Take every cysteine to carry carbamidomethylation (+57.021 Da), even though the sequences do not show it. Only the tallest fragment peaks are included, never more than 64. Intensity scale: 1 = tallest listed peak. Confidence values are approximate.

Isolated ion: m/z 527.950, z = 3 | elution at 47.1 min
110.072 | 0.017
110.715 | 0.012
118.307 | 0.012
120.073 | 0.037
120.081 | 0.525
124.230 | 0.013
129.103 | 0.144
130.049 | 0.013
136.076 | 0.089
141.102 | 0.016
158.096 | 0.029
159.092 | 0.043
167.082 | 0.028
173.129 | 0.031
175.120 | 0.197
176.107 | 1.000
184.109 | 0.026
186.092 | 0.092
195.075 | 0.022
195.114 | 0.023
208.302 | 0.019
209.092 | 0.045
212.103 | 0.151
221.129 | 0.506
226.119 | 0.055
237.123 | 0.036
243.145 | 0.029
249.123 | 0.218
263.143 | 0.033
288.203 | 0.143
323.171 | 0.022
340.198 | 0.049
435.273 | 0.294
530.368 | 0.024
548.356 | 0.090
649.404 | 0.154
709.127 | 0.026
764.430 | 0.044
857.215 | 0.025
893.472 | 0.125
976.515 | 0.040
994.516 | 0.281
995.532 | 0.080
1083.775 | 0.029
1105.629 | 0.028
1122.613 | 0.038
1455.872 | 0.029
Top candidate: FTPNKTEDTIFLR (confidence 99%)
Calculated mass: 1580.8199 Da; Cleavages seen: 10 of 12
Explained peaks:
ion	m/z
y1	175.120
y2	288.203
y3	435.273
y4	548.356
y5	649.404
y6	764.430
y7	893.472
y8	994.516
y9	1122.613
b2	249.123
y8-18	976.515
a2	221.129
int. PN-28	184.109
int. PN	212.103
int. NK	243.145
int. PNK	340.198
Imm-F	120.081

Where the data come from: organism=Homo sapiens. The technique used to fragment the peptides was HCD.